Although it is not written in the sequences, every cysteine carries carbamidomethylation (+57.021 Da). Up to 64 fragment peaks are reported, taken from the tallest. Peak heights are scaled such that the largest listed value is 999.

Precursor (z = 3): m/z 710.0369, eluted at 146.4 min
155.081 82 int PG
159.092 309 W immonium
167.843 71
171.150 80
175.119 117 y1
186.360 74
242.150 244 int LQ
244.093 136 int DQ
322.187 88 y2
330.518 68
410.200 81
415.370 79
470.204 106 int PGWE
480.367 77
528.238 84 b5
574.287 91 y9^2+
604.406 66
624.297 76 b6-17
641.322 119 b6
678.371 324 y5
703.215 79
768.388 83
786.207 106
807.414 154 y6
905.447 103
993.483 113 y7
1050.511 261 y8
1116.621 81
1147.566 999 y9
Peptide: VDQQGILQVPGWEWAVFR
How sure: very strong
Mods: none; Monoisotopic mass: 2127.0902 Da; Backbone bonds with an ion: 9 of 17; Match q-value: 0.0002; Observed mass: 2127.089 Da

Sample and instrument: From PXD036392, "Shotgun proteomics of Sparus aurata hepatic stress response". Organism: Sparus aurata. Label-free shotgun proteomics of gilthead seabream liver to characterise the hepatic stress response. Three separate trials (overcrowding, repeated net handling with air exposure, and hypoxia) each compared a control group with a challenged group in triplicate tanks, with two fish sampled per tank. enzyme=trypsin. These spectra were measured on Q Exactive.